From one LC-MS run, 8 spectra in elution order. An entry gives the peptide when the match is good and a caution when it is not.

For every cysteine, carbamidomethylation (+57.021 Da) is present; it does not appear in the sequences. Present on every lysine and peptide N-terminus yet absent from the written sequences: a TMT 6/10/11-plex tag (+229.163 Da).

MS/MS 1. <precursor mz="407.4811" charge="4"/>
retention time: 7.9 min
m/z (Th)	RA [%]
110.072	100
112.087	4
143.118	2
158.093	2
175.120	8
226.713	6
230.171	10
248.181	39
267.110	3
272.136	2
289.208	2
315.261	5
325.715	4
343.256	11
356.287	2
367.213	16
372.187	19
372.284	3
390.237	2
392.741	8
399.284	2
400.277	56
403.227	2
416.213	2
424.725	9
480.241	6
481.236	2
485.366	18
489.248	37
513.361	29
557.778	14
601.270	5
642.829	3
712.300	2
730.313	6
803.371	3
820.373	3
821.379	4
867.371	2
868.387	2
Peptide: no reliable match
Precursor neutral mass: 1625.895 Da

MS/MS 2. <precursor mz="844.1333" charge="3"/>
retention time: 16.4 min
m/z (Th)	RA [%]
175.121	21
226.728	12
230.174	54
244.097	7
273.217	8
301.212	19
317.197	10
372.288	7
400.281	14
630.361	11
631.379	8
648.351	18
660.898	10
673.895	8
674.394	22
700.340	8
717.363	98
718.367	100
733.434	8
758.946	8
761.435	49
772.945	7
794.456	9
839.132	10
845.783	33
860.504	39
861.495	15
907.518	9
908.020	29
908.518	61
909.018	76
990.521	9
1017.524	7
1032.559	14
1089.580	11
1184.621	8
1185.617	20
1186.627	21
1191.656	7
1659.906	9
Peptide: AVTETEEKPAALDPSSEAAR [90%]
Elemental formula: C102[13C]8H182N26[15N]2O39
Monoisotopic mass: 2529.3328 Da
Explained intensity: 31%
Bonds covered: 7 of 19
Precursor neutral mass: 2529.378 Da
Termini: one end was not made by the enzyme
Order not shown by the fragments: T3-E4, T5-K8, P9-D13, P14-E17
Interpreted peaks:
m/z 175.121: y1
m/z 317.197: y3
m/z 717.363: y7
m/z 1184.621: y12
m/z 301.212: b1
m/z 400.281: b2
m/z 630.361: b4
m/z 673.895: b8++
m/z 907.518: b13++
m/z 700.340: y7-NH3
m/z 273.217: a1
m/z 372.288: a2
m/z 230.174: cleaved tag

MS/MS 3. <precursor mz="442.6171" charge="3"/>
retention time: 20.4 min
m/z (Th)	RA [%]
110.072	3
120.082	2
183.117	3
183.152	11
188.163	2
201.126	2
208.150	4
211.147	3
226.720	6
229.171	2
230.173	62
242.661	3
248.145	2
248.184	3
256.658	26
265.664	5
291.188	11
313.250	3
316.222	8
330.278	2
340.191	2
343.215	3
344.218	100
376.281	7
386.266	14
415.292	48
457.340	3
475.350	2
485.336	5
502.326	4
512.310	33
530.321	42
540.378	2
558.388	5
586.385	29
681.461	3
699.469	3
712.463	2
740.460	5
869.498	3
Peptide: no peptide assigned
Precursor neutral mass: 1324.829 Da

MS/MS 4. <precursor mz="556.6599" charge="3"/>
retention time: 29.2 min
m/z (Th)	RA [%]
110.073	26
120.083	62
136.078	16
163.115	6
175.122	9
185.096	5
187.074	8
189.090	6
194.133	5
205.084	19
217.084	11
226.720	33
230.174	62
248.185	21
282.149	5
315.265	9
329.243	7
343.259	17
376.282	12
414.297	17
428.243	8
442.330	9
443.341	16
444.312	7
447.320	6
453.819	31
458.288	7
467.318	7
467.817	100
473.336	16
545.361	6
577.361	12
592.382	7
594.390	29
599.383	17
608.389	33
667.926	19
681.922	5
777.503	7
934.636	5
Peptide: IAYKPPSFTDA [99%]
Elemental formula: C73[13C]8H124N14[15N]2O21
Monoisotopic mass: 1666.9336 Da
Explained intensity: 58%
Bonds covered: 7 of 10
Precursor neutral mass: 1666.958 Da
Termini: one end was not made by the enzyme
Order not shown by the fragments: P5-S7, D10-A11
Interpreted peaks:
m/z 205.084: y2
m/z 343.259: b1
m/z 414.297: b2
m/z 577.361: b3
m/z 467.817: b4++
m/z 608.389: b7++
m/z 681.922: b8++
m/z 187.074: y2-H2O
m/z 599.383: b7-H2O++
m/z 315.265: a1
m/z 185.096: int PS
m/z 189.090: int TD-CO
m/z 217.084: int TD
m/z 282.149: int PPS
m/z 592.382: int AYK
m/z 120.083: F immonium
m/z 136.078: Y immonium
m/z 230.174: cleaved tag

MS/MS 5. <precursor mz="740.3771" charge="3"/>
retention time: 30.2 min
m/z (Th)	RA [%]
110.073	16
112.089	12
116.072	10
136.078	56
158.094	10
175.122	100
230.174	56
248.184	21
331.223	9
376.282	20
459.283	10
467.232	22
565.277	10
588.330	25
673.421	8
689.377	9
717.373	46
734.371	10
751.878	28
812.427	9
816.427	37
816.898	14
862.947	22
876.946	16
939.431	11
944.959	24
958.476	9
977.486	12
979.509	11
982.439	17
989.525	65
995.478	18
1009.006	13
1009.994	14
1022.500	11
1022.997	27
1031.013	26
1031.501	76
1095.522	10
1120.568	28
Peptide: none found
Precursor neutral mass: 2218.109 Da

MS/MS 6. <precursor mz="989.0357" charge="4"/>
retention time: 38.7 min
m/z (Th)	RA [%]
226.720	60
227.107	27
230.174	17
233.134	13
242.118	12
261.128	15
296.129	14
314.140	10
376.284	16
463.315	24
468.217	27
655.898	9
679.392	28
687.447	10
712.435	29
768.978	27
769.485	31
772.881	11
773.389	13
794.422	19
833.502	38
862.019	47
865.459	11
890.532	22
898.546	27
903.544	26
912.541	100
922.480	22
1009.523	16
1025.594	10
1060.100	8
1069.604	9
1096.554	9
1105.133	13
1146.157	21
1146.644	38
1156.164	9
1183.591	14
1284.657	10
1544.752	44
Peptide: STLRPPSLQTLLEGTPESATVPYTSSSGADSESK selected as M+1 [99%]
Elemental formula: C164[13C]8H281N41[15N]2O62
Monoisotopic mass: 3951.0366 Da
Explained intensity: 79%
Bonds covered: 18 of 33
Precursor neutral mass: 3952.114 Da (M+1 peak)
Order not shown by the fragments: S1-R4, P5-T10, P16-E17, S18-V21, P22-T24, S31-E32
Interpreted peaks:
m/z 376.284: y1
m/z 463.315: y2
m/z 679.392: y4
m/z 794.422: y5
m/z 865.459: y6
m/z 922.480: y7
m/z 1009.523: y8
m/z 1096.554: y9
m/z 1183.591: y10
m/z 1544.752: y13
m/z 772.881: y13++
m/z 687.447: b4
m/z 655.898: b10++
m/z 712.435: b11++
m/z 768.978: b12++
m/z 833.502: b13++
m/z 862.019: b14++
m/z 912.541: b15++
m/z 1025.594: b17++
m/z 903.544: b15-H2O++
m/z 1060.100: b18-H2O++
m/z 1146.157: b20-H2O++
m/z 1146.644: b20-NH3++
m/z 227.107: int PE
m/z 233.134: int PY-CO
m/z 261.128: int PY
m/z 296.129: int PES-H2O
m/z 314.140: int PES
m/z 230.174: cleaved tag
m/z 769.485: b12++ isotope
m/z 773.389: y13++ isotope

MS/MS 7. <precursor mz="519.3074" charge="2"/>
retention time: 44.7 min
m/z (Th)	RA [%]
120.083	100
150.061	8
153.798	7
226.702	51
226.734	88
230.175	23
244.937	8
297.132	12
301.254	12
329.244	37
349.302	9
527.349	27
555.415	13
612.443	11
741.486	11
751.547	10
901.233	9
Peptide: VPTITFM [99%]
Elemental formula: C46[13C]4H81N8[15N]O12S
Monoisotopic mass: 1036.5830 Da
Explained intensity: 50%
Bonds covered: 4 of 6
Precursor neutral mass: 1036.600 Da
Termini: one end was not made by the enzyme
Order not shown by the fragments: P2-T3, I4-T5
Interpreted peaks:
m/z 150.061: y1
m/z 297.132: y2
m/z 329.244: b1
m/z 527.349: b3
m/z 741.486: b5
m/z 120.083: F immonium
m/z 230.175: cleaved tag

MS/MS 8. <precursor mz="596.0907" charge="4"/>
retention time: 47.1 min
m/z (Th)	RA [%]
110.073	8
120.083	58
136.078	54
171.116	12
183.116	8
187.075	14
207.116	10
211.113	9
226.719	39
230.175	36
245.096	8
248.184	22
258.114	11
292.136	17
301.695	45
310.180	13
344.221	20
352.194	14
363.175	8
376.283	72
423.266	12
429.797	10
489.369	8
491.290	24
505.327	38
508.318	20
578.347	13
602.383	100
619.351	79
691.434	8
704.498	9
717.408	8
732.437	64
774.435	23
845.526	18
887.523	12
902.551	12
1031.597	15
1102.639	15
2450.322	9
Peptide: NFQILGEAYQVLGDPEK selected as M+2 [98%]
Elemental formula: C103[13C]8H173N23[15N]2O32
Monoisotopic mass: 2378.2888 Da
Explained intensity: 77%
Bonds covered: 14 of 16
Precursor neutral mass: 2380.334 Da (M+2 peak)
Order not shown by the fragments: Y9-V11
Interpreted peaks:
m/z 376.283: y1
m/z 505.327: y2
m/z 602.383: y3
m/z 301.695: y3++
m/z 717.408: y4
m/z 774.435: y5
m/z 887.523: y6
m/z 344.221: b1
m/z 491.290: b2
m/z 619.351: b3
m/z 732.437: b4
m/z 845.526: b5
m/z 902.551: b6
m/z 1031.597: b7
m/z 1102.639: b8
m/z 171.116: int LG
m/z 187.075: int GE
m/z 258.114: int GEA
m/z 292.136: int YQ
m/z 363.175: int AYQ
m/z 120.083: F immonium
m/z 136.078: Y immonium
m/z 230.175: cleaved tag

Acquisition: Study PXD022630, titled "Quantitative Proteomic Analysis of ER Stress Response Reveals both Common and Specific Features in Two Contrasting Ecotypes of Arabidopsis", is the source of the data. In terms of species, the sample is from Arabidopsis thaliana. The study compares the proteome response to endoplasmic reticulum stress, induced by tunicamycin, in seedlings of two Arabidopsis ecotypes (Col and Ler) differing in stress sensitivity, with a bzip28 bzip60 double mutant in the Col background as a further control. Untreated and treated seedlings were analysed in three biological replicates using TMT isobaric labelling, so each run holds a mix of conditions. Recorded for this sample: material: whole seedlings. Peptides were produced with trypsin as the protease. These are HCD spectra acquired on Q Exactive.